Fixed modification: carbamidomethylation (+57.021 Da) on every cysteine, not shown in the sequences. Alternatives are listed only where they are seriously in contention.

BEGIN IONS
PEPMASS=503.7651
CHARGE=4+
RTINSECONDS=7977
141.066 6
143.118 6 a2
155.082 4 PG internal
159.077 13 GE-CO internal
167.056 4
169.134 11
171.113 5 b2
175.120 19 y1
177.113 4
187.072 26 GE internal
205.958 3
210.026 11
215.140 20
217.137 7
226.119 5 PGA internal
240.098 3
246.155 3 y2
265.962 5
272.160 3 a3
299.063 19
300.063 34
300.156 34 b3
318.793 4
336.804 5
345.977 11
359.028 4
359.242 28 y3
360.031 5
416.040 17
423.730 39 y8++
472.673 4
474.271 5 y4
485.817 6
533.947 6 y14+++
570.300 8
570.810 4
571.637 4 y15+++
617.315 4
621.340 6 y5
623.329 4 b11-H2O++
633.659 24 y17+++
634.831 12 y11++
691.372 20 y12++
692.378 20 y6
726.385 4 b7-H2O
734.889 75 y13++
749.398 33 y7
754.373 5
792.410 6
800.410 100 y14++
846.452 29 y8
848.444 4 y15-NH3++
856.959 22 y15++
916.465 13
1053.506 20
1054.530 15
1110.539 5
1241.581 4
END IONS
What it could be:
  IGEIMSIERHPGAFDIAR, probability 0.99
Mods: none; Elemental formula: C88H142N26O26S; Calculated monoisotopic mass: 2011.0309 Da; Precursor error: +0.2 ppm; Matched intensity: 67%; Cleavages seen: 15 of 17; Protein match: 40S ribosomal protein S4 (Tc00.1047053509683.117, Q4D5P4); Protein's organism: Trypanosoma cruzi; Order taken from the database: E8-H10

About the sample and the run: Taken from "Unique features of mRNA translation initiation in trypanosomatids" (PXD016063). Organisms in this study: Leishmania tarentolae and Trypanosoma cruzi strain CL Brener. Proteins were cut into peptides with trypsin. Instrument used: Q Exactive.